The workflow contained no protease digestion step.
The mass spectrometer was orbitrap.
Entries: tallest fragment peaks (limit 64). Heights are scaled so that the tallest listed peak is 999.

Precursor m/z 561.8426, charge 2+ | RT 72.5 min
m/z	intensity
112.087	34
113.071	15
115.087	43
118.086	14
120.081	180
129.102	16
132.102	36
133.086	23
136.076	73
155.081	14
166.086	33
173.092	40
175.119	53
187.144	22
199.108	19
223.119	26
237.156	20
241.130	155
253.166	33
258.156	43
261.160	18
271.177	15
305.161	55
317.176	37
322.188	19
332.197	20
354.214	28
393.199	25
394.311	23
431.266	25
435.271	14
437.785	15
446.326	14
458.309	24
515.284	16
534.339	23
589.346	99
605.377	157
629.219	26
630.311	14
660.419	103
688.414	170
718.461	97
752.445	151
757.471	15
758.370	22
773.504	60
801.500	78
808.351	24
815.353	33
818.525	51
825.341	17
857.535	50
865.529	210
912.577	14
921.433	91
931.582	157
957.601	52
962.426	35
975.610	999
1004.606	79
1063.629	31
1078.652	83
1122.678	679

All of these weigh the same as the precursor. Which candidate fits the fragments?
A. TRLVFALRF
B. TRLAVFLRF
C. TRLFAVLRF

C fits best. Matches (b and y ions) = 9 for A, 10 for B and 12 for C.

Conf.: firm
Matched peaks:
* 166.086 = y1
* 322.188 = y2
* 435.271 = y3
* 534.339 = y4
* 605.377 = y5
* 752.445 = y6
* 865.529 = y7
* 258.156 = b2
* 589.346 = b5
* 688.414 = b6
* 801.500 = b7
* 957.601 = b8
* 305.161 = y2-NH3
* 1004.606 = y8-NH3
* 241.130 = b2-NH3
* 354.214 = b3-NH3
* 660.419 = a6
* 773.504 = a7
* 1122.678 = precursor
* 332.197 = int LFA
* 431.266 = int LFAV
* 112.087 = imm R-NH3
* 120.081 = imm F